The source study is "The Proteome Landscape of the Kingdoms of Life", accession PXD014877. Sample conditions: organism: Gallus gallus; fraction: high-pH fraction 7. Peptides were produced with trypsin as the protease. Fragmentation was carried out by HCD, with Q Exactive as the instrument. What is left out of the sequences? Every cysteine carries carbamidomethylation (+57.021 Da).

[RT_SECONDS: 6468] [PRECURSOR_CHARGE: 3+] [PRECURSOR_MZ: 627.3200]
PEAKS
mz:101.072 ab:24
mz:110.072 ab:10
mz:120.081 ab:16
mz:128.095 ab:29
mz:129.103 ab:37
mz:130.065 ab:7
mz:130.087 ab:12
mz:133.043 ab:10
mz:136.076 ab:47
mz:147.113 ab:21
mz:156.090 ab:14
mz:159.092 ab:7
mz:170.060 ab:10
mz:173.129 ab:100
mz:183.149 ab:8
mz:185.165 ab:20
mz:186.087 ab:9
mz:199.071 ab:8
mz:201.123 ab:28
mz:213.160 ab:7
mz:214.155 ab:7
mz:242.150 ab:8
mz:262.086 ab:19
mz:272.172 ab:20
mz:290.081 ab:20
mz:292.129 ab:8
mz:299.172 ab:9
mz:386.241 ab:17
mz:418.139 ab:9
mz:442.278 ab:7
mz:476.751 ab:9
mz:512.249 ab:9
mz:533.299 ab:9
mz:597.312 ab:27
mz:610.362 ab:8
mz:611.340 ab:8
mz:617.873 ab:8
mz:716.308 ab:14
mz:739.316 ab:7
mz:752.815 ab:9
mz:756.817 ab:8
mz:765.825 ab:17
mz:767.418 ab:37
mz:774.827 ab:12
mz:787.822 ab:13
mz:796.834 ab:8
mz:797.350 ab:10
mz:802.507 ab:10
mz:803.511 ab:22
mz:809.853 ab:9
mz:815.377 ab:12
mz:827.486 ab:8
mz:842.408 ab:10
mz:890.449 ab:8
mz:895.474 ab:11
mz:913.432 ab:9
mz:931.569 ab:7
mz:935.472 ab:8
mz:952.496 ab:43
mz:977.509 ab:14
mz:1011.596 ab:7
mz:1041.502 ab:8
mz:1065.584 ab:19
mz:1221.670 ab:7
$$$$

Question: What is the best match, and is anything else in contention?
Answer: CEQGAIGVLGQGLSTHPR (high, 99%)

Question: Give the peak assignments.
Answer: 952.496 (y9); 767.418 (y7); 597.312 (y5); 101.072 (imm Q); 290.081 (b2); 272.172 (y2); 1065.584 (y10); 262.086 (a2); 716.308 (b7); 815.377 (b8); 895.474 (y8); 133.043 (a1); 110.072 (imm H); 476.751 (y9^2+); 299.172 (int(LGQ)); 418.139 (b3); 533.299 (y10^2+); 935.472 (y9-17); 242.150 (int(GAI)); 611.340 (y12^2+); 1221.670 (y12)